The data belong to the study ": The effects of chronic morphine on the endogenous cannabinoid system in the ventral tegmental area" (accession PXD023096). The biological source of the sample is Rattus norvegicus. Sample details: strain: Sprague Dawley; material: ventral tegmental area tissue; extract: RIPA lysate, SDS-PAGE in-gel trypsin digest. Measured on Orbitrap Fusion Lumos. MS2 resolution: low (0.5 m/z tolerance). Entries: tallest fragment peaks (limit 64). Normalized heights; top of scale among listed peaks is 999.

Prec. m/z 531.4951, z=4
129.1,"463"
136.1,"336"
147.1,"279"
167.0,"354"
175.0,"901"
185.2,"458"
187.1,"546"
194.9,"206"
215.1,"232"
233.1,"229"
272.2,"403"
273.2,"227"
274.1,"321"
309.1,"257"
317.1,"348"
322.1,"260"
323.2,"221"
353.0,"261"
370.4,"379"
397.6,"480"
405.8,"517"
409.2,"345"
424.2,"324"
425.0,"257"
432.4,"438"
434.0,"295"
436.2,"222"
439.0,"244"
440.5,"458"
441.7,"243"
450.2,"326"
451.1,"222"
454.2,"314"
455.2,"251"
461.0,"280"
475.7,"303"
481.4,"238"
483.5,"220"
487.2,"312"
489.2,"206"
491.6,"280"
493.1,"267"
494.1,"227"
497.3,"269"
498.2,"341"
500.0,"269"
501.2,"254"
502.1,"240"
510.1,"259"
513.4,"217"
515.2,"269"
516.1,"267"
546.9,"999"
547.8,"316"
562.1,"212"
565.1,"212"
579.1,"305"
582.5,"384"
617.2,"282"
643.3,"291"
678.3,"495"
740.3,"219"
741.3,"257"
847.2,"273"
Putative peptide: GGHGAINAPSAPDAS(+79.97)PPHHPR
ID confidence: 99%
Mass error: +0.9 ppm
Intensity explained: 19%
Annotation:
129.1,"463" <none>
136.1,"336" <none>
147.1,"279" <none>
167.0,"354" <none>
175.0,"901" <y1>
185.2,"458" <none>
187.1,"546" <none>
194.9,"206" <none>
215.1,"232" <none>
233.1,"229" <none>
272.2,"403" <y2>
273.2,"227" <none>
274.1,"321" <none>
309.1,"257" <b4>
317.1,"348" <none>
322.1,"260" <y5(2+)>
323.2,"221" <none>
353.0,"261" <none>
370.4,"379" <none>
397.6,"480" <y10(3+)>
405.8,"517" <none>
409.2,"345" <y3>
424.2,"324" <none>
425.0,"257" <none>
432.4,"438" <none>
434.0,"295" <none>
436.2,"222" <none>
439.0,"244" <none>
440.5,"458" <none>
441.7,"243" <none>
450.2,"326" <none>
451.1,"222" <none>
454.2,"314" <none>
455.2,"251" <none>
461.0,"280" <none>
475.7,"303" <none>
481.4,"238" <none>
483.5,"220" <none>
487.2,"312" <none>
489.2,"206" <none>
491.6,"280" <none>
493.1,"267" <b6>
494.1,"227" <none>
497.3,"269" <none>
498.2,"341" <none>
500.0,"269" <none>
501.2,"254" <none>
502.1,"240" <none>
510.1,"259" <none>
513.4,"217" <none>
515.2,"269" <none>
516.1,"267" <none>
546.9,"999" <none>
547.8,"316" <none>
562.1,"212" <none>
565.1,"212" <none>
579.1,"305" <none>
582.5,"384" <none>
617.2,"282" <none>
643.3,"291" <y5>
678.3,"495" <b8>
740.3,"219" <y6>
741.3,"257" <none>
847.2,"273" <none>